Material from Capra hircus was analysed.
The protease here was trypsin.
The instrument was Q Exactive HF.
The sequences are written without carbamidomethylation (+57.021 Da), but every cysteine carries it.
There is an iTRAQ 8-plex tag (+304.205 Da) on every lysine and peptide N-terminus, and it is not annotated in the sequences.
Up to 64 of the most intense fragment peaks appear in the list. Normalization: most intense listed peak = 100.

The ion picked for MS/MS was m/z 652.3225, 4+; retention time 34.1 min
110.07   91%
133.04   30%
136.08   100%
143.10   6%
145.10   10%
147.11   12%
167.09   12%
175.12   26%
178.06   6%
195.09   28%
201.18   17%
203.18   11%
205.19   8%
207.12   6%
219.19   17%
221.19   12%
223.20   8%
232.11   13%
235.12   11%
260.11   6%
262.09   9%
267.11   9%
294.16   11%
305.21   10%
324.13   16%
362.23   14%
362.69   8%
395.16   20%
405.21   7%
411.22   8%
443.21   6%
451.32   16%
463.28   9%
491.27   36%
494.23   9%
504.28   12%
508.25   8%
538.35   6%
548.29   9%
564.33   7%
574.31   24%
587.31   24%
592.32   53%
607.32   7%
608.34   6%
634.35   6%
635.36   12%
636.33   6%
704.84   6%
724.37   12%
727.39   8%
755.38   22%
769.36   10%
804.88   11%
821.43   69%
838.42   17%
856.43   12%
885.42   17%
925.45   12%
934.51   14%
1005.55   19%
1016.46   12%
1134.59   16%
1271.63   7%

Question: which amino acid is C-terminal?
R (arginine).

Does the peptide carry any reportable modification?
Yes, as follows: oxidation on M16.

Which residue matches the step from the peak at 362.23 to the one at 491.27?
With a residue mass of 129.04, glutamate (E) matches the gap of 129.04.

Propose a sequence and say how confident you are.
GETYTCVVGHEALPHM[Oxidation]VTER - 99%

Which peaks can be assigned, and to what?
110.07 is imm(H), 133.04 is imm(C(cam)), 136.08 is imm(Y), 167.09 is internal GH-CO, 175.12 is y1, 195.09 is internal GH, 207.12 is internal PH-CO, 232.11 is internal CV-CO, 235.12 is internal PH, 260.11 is internal CV, 262.09 is internal TC, 267.11 is internal HE, 294.16 is internal VGH, 324.13 is internal GHE, 362.23 is b1, 395.16 is internal GHEA, 405.21 is y3, 411.22 is y7-CH4SO++, 443.21 is y7++, 463.28 is a2, 491.27 is b2, 504.28 is y4, 564.33 is a3, 574.31 is b3-H2O, 587.31 is y5-CH4SO, 592.32 is b3, 704.84 is b10++, 724.37 is y6-CH4SO, 727.39 is a4, 755.38 is b4, 769.36 is b11++, 804.88 is b12++, 821.43 is y7-CH4SO, 838.42 is b5-H2O, 856.43 is b5, 885.42 is y7, 934.51 is y8-CH4SO, 1005.55 is y9-CH4SO, 1016.46 is b6, 1271.63 is b9

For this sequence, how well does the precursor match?
The error is +1.4 ppm relative to the theoretical m/z of 652.3216.